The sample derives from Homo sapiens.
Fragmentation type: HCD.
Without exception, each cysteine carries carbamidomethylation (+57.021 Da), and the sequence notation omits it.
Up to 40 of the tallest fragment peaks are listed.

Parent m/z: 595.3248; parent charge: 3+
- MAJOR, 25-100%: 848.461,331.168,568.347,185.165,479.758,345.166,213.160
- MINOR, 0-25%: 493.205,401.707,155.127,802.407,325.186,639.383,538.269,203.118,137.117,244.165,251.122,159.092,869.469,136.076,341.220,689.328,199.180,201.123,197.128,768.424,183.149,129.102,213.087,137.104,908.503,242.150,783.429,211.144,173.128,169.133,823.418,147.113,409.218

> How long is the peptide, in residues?
It has 16 residues.

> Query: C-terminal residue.
K, lysine.

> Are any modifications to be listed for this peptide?
Negative.

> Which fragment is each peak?
147.113 y1+
244.165 y2+
568.347 y5+
639.383 y6+
768.424 y7+
869.469 y8+
213.087 b2+
689.328 b6+
345.166 b6++
802.407 b7+
401.707 b7++
129.102 y1-H2O+
325.186 PLN internal

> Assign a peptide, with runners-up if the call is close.
PDEHPILLTEAPLNPK
Conf.: firm
Alternatives: none found

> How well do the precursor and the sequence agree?
The m/z calculates to 595.3245, so the error is +0.5 ppm.

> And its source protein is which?
Beta-actin-like protein 2 (ACTBL2, Q562R1), residues 99 to 114.